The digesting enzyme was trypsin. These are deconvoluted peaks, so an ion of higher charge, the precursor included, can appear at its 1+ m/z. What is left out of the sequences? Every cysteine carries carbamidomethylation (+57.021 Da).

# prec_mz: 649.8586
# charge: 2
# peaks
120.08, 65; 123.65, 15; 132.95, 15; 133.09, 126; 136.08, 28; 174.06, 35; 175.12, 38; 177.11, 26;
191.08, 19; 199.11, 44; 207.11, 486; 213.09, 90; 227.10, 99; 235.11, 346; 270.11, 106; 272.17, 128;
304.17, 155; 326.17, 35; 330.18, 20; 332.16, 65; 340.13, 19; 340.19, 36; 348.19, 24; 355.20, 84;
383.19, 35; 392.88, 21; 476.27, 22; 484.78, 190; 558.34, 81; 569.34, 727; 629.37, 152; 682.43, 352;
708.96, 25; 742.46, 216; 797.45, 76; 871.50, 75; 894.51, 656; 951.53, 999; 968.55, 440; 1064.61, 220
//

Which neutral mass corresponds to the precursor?
Result 1297.703 Da; calc: (m/z − 1.00728) × 2.

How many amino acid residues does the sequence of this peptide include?
It has 12 residues.

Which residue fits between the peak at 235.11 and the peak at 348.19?
The interval measures 113.08 and matches leucine or isoleucine (L/I), residue mass 113.08.

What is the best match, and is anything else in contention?
SFLGPDLPSIPR
P(correct): 99%

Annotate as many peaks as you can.
120.08 (imm(F)) | 175.12 (y1) | 207.11 (a2) | 213.09 (internal-PD) | 235.11 (b2) | 270.11 (internal-GPD) | 272.17 (y2) | 326.17 (internal-PDL) | 330.18 (b3-H2O) | 348.19 (b3) | 383.19 (internal-LGPD) | 476.27 (y9 2+) | 569.34 (y5) | 682.43 (y6) | 797.45 (y7) | 894.51 (y8) | 951.53 (y9) | 1064.61 (y10)

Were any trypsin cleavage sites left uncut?
Count: 0.

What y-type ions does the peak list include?
y1, y2, y5, y6, y7, y8, y9 and y10.